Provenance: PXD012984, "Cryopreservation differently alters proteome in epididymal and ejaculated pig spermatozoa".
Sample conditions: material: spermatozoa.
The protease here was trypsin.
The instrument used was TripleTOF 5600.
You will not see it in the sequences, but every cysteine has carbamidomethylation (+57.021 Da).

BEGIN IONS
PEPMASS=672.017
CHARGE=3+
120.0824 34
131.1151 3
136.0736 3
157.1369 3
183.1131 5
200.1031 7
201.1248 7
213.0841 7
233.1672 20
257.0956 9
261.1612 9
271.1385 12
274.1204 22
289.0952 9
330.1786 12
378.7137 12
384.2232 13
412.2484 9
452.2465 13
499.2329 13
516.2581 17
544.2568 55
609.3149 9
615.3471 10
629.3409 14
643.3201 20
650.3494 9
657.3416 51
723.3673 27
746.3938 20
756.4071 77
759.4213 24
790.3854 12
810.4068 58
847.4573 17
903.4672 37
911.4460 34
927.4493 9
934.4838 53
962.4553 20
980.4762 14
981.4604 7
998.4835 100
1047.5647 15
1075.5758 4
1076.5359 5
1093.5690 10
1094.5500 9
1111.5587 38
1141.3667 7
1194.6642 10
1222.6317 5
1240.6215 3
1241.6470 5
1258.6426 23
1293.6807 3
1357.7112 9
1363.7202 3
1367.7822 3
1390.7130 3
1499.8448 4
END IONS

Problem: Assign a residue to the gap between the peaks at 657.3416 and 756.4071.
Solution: The gap amounts to 99.0655; the matching residue is valine (V) at residue mass 99.0684.

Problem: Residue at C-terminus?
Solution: K, lysine.

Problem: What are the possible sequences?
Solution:
  LCAGAAIVFLSTSNTM(ox)TIK - 99%

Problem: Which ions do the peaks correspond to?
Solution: 723.3673: y6, 810.4068: y7 +S, 911.4460: y8 +T, 998.4835: y9 +S, 1111.5587: y10 +L, 1258.6426: y11 +F, 1357.7112: y12 +V, 274.1204: b2 +LC, 544.2568: b6, 657.3416: b7 +I, 756.4071: b8 +V, 903.4672: b9 +F, 847.4573: y8-CH4SO, 934.4838: y9-CH4SO, 980.4762: y9-H2O, 981.4604: y9-NH3, 1047.5647: y10-CH4SO, 1093.5690: y10-H2O, 1094.5500: y10-NH3, 1240.6215: y11-H2O, 516.2581: a6, 629.3409: a7, 183.1131: int(LS-H2O), 200.1031: int(AGA), 201.1248: int(LS), 233.1672: int(FL-CO), 261.1612: int(FL), 271.1385: int(AGAA), 289.0952: int(CAG), 120.0824: imm. F